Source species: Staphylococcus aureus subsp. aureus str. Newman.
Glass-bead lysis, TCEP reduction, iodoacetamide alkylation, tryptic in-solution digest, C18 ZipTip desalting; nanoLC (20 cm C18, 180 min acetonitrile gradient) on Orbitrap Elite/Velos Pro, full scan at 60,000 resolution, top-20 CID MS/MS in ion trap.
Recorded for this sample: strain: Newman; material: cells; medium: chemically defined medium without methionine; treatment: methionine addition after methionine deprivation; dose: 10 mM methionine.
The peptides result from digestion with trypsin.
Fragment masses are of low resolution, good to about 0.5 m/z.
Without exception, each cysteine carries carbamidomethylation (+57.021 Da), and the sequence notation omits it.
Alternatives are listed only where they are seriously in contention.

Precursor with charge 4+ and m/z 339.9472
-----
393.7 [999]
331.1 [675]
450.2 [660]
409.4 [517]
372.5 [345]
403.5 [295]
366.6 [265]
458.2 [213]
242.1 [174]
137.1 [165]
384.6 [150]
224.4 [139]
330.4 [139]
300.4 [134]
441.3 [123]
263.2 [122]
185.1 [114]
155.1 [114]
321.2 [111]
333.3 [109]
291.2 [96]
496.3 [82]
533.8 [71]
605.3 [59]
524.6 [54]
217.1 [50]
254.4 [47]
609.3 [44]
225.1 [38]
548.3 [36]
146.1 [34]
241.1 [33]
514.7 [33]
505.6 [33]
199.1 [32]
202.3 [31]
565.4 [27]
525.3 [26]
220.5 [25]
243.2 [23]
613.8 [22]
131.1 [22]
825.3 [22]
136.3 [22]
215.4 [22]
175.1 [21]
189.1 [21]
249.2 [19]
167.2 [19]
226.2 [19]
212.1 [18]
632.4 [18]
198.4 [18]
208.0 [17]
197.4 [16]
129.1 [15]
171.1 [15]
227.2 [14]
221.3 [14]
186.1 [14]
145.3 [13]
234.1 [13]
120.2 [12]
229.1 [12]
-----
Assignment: LQSELDR[+10.0083]VDK[+8.0142]K[+8.0142]
How sure: near certain
PTMs: a heavy SILAC label on R7, a heavy SILAC label on K10 and a heavy SILAC label on K11
Calculated mass: 1355.7619 Da
Mass error: -1.6 ppm
Backbone bonds with an ion: 6 of 10
Explained peaks: 137.1 is y1-H2O; 146.1 is y2++; 155.1 is y1; 225.1 is b2-NH3; 242.1 is b2; 263.2 is y6+++; 291.2 is y2; 372.5 is y9+++; 393.7 is y6++; 441.3 is y7-H2O++ or b4-NH3; 450.2 is y7++; 458.2 is b4; 514.7 is y8++; 533.8 is b9++